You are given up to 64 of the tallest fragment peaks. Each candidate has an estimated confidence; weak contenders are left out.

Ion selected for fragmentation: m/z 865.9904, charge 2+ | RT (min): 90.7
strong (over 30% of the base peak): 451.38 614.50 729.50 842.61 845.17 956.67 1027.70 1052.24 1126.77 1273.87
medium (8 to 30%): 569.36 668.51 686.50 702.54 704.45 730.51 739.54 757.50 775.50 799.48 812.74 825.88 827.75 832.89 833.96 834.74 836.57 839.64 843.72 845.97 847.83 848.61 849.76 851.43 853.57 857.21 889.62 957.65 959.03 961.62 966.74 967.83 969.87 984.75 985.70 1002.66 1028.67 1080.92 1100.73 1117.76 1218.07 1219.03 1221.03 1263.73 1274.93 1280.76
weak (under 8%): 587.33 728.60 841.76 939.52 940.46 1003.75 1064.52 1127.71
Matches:
* LGSTVFVANLDYK[TMTpro], almost certain, 99%
Intensity explained: 63%
Bonds covered: 8 of 12
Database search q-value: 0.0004
Measured neutral mass: 1729.966 Da
Stretches of unproven order: L1-V5
Explained peaks: y1 = 451.38, b6-H2O = 587.33, y2 = 614.50, b7-H2O = 686.50, b7 = 704.45, y10-H2O^2+ = 728.60, y3 = 729.50, y3 13C = 730.51, b8-H2O = 757.50, b8 = 775.50, y4 = 842.61, y4 13C = 843.72, parent-H2O^2+ = 857.21, b9 = 889.62, y5-NH3 = 939.52, y5 = 956.67, y5 13C = 957.65, b10-H2O = 984.75, b10-NH3 = 985.70, b10 = 1002.66, b10 13C = 1003.75, y6 = 1027.70, y6 13C = 1028.67, b11-NH3 = 1100.73, b11 = 1117.76, y7 = 1126.77, y7 13C = 1127.71, b12-NH3 = 1263.73, y8 = 1273.87, y8 13C = 1274.93, b12 = 1280.76

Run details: The sample was taken from Homo sapiens. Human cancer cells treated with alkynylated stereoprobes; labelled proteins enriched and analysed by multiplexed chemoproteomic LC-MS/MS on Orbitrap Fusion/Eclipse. Experimental condition: strain: Ramos; material: cells. enzyme=trypsin. How were the ions fragmented? By CID. Fragments were measured at unit resolution, so match them within 0.5 m/z.